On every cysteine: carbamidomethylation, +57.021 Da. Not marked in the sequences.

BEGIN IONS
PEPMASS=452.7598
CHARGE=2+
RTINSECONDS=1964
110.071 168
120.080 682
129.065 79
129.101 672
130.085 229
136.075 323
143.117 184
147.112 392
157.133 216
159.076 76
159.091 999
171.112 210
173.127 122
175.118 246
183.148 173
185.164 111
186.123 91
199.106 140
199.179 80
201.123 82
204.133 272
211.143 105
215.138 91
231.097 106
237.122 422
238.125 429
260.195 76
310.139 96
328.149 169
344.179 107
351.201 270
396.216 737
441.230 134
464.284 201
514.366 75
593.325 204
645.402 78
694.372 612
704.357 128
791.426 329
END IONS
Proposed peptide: LPTELFGK
Confidence: 99%
Modifications: none
Calculated monoisotopic mass: 903.5066 Da
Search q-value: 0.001
Residues whose order the peaks leave open: none
Peak annotations: immonium F at 120.080 | y1-H2O at 129.101 | y1-NH3 at 130.085 | y1 at 147.112 | int PT-CO at 171.112 | a2 at 183.148 | y2-H2O at 186.123 | int PT at 199.106 | y2 at 204.133 | b2 at 211.143 | int TE at 231.097 | int PTE-H2O at 310.139 | int PTE at 328.149 | int TEL at 344.179 | y3 at 351.201 | y7++ at 396.216 | b4 at 441.230 | y4 at 464.284 | y5 at 593.325 | y6 at 694.372 | y7 at 791.426

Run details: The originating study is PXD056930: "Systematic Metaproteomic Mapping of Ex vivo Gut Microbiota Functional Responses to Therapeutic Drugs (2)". Peptides were generated by digestion with trypsin. Fragmentation: HCD; instrument: Orbitrap Exploris 480.